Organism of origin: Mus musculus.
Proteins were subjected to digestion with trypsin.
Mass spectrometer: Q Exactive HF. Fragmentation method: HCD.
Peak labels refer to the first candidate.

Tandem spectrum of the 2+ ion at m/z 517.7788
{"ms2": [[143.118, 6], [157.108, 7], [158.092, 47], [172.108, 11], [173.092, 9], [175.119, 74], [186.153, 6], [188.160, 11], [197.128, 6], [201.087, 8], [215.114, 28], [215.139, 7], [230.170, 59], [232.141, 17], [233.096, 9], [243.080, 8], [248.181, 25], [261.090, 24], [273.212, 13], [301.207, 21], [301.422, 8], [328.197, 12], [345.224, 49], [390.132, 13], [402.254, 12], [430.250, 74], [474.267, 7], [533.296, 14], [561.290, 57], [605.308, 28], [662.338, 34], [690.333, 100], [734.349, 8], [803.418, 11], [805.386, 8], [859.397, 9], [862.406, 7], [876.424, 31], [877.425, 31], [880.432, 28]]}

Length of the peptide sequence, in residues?
7 residues long.

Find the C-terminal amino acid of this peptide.
Arginine, symbol R.

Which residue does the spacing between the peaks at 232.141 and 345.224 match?
The distance between the peaks is 113.083, which fits the residue mass of leucine or isoleucine (L/I), 113.084.

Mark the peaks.
b4: 690.333
y1: 175.119
b2: 430.250
tag ion: 230.170
b3: 561.290
y3: 345.224
y1-NH3: 158.092
a4: 662.338
y5: 605.308
y2-NH3: 215.114
internal EM: 261.090
b1: 301.207
y2: 232.141
a3: 533.296
a1: 273.212
internal EME: 390.132
a2: 402.254
y3-NH3: 328.197
b5: 803.418
internal EM-CO: 233.096
internal EM-H2O: 243.080
y6: 734.349
y1-H2O: 157.108
y4: 474.267

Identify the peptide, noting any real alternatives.
- (+229.16)-AEMEIGR (85%)
- (+229.16)-AEMELGR (15%)

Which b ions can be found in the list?
b1, b2, b3, b4 and b5.